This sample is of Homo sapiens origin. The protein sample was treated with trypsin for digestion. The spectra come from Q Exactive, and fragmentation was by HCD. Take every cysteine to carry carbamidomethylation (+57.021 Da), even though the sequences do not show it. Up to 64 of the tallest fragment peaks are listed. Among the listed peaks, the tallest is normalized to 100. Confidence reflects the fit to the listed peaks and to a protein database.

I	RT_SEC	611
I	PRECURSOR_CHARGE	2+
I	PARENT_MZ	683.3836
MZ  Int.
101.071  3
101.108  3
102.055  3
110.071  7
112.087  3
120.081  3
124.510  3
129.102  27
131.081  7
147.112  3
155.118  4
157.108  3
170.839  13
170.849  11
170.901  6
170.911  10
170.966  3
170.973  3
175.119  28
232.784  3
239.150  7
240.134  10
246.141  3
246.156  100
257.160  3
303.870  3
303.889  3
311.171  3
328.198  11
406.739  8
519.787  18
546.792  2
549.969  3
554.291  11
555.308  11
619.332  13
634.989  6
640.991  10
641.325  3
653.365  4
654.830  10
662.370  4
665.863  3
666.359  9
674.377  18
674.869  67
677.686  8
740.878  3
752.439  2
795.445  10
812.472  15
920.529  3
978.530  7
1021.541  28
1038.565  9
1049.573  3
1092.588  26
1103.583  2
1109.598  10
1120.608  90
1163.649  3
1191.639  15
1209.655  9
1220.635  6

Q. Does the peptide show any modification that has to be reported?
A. Nope.

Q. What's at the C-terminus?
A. Arginine, written R.

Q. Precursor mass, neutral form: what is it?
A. 1364.753 Da, calculated as (m/z − 1.00728) × 2.

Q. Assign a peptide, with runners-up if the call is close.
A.
1. KQAPEPLRAEAR, probability 99%

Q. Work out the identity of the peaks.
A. Q immonium = 101.071, a1 = 101.108, E immonium = 102.055, R-NH3 immonium = 112.087, y1-H2O = 157.108, y1 = 175.119, b2-H2O = 239.150, b2-NH3 = 240.134, y2 = 246.156, b2 = 257.160, b3-NH3 = 311.171, b3 = 328.198, y7++ = 406.739, y9++ = 519.787, y10-NH3++ = 546.792, b5 = 554.291, y10++ = 555.308, y11++ = 619.332, p-H2O++ = 674.377, p-NH3++ = 674.869, y7-NH3 = 795.445, y7 = 812.472, b8 = 920.529, y9-NH3 = 1021.541, y9 = 1038.565, y10-NH3 = 1092.588, b10-NH3 = 1103.583, y10 = 1109.598, b10 = 1120.608, a11 = 1163.649, b11 = 1191.639, y11-NH3 = 1220.635

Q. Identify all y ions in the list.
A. y1, y2, y7, y9, y10 and y11.

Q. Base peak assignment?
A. m/z 246.156 represents y2, namely the last 2 residues (AR), charge 1+.

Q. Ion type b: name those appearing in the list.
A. b2, b3, b5, b8, b10 and b11.